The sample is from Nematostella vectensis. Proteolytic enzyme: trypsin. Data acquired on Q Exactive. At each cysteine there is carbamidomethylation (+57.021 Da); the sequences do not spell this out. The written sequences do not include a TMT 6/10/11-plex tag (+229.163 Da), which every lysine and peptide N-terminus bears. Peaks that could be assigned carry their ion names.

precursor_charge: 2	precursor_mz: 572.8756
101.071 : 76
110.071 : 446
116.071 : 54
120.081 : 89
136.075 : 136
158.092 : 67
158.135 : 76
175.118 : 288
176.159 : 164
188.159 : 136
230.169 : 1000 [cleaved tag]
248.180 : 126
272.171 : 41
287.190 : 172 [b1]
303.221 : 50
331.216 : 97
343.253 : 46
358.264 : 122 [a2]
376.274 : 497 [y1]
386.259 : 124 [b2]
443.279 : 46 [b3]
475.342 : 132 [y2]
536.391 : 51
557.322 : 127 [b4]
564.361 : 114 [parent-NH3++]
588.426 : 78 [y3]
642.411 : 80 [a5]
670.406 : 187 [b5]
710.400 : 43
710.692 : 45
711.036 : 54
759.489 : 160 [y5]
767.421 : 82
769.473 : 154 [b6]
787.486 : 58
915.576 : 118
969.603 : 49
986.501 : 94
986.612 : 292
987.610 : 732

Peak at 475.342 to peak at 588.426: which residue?
The peaks are 113.084 apart, matching leucine or isoleucine (L/I) with residue mass 113.084.

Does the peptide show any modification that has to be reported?
No, nothing to report.

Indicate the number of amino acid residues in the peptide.
7 residues long.

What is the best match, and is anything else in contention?
GVGNLVK
Conf.: 0.99

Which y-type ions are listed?
y1, y2, y3 and y5.